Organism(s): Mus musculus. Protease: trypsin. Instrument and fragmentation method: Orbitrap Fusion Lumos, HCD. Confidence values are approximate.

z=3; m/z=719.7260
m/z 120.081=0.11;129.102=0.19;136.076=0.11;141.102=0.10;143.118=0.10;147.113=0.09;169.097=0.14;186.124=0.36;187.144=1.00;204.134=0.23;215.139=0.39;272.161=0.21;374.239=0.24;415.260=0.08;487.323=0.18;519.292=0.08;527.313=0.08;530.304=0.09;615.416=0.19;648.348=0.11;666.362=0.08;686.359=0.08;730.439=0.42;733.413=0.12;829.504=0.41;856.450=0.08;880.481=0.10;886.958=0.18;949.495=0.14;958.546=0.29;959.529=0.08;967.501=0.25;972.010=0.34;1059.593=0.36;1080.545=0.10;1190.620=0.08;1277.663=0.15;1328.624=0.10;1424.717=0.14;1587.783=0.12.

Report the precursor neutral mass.
2156.156 Da = 3 × (m/z − 1.00728).

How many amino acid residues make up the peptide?
Peptide length = 19 residues.

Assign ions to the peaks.
* 187.144 = a2+
* 730.439 = y7+
* 829.504 = y8+
* 215.139 = b2+
* 1059.593 = y10+
* 186.124 = y2-H2O+
* 972.010 = y17++
* 958.546 = y9+
* 967.501 = b8+
* 374.239 = y4+
* 204.134 = y2+
* 272.161 = b3+
* 129.102 = y1-H2O+
* 615.416 = y6+
* 487.323 = y5+
* 886.958 = y15++
* 1277.663 = y12+
* 1424.717 = y13+
* 949.495 = b8-H2O+
* 1587.783 = y14+
* 733.413 = b6+
* 136.076 = imm Y
* 120.081 = imm F
* 648.348 = y17+++
* 880.481 = b7+
* 1328.624 = b11+
* 1080.545 = b9-H2O+
* 530.304 = y10++
* 147.113 = y1+
* 415.260 = y8++
* 1190.620 = y11+
* 519.292 = internal GIK[+57.0215]Y

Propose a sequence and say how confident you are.
TLGIK[+57.0215]YFSMTEVDKLGIGK
Probability: 90%